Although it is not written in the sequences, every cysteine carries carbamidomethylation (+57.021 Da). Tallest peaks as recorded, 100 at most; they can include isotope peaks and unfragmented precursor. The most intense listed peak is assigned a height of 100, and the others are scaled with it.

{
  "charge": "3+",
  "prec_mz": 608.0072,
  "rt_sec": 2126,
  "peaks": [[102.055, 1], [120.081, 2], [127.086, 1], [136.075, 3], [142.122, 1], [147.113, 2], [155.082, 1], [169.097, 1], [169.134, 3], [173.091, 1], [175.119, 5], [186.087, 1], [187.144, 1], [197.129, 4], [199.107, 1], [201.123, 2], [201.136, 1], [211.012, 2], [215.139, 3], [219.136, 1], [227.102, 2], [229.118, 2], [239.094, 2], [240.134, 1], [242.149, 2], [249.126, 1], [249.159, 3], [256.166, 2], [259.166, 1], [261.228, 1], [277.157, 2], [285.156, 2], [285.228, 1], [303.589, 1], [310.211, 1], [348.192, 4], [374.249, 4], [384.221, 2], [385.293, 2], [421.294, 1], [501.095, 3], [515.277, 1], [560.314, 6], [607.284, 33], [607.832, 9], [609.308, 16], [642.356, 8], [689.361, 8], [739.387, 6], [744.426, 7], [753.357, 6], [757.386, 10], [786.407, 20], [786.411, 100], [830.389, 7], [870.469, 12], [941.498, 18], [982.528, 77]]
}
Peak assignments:
786.411  y7
982.528  y9
689.361  y6
739.387  y14-NH3^2
560.314  y5
175.119  y1
197.129  b2-H2O
374.249  y3
215.139  b2
256.166  int. GVV
229.118  int. VE
384.221  int. QGVV
285.156  int. QGV
227.102  int. EP
242.149  int. LQ
201.123  int. VE-CO
187.144  a2
310.211  b3-H2O
199.107  int. EP-CO
186.087  int. QG
102.055  imm(E)
Peptide matches:
* LTLQGVVEPVPEADKAR, probability 0.90
Modified residues: none | Formula: C80H136N22O26 | Share of listed intensity explained: 56% | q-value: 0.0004 | From protein: DUF2470 domain-containing protein (CHLRE_02g098250v5, A8I247) | Position in protein: 167-183 | Taxon: Chlamydomonas reinhardtii | Neutral mass: 1821.000 Da | Order taken from the database: L1-T2, L3-E8, P9-V10, A13-D14, K15-A16

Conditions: The origin of the sample is Chlamydomonas reinhardtii. Experimental condition: material: cells, membrane-enriched pellet; treatment: UV-B; time: 16 h; medium: High Salt Medium. enzyme=trypsin. The instrument in this experiment was Q Exactive HF.